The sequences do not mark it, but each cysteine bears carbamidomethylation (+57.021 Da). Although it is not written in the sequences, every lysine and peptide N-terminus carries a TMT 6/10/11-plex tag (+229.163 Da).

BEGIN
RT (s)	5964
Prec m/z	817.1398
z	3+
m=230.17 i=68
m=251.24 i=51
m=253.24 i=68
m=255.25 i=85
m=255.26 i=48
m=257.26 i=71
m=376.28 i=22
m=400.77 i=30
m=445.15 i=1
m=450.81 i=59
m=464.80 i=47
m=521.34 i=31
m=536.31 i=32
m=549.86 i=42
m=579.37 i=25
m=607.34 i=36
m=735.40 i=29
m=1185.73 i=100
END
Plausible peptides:
  KVNQIGSVTESIQACK [0.50]
  KVNQIGSVTESLQACK [0.50]
These differ only by I and L, which have the same mass.
Measured neutral mass: 2448.398 Da
Peak annotations under the best match: y1 = 376.28, y2 = 536.31, y3 = 607.34, y4 = 735.40, b3++ = 400.77, b4++ = 464.80, b5++ = 521.34, b6++ = 549.86, b7 = 1185.73, whole tag = 230.17

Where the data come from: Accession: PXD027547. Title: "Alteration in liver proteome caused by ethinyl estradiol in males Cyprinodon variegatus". The sample was obtained from Cyprinodon variegatus. Sample details: run type: fraction series; material: liver; sex: male; TMT mix: 5 ethinyl estradiol 100 ng/L pools and 5 solvent control (DMSO) pools; time: 7 days exposure. Peptides were produced with trypsin as the protease. MS/MS acquired on LTQ Orbitrap Elite.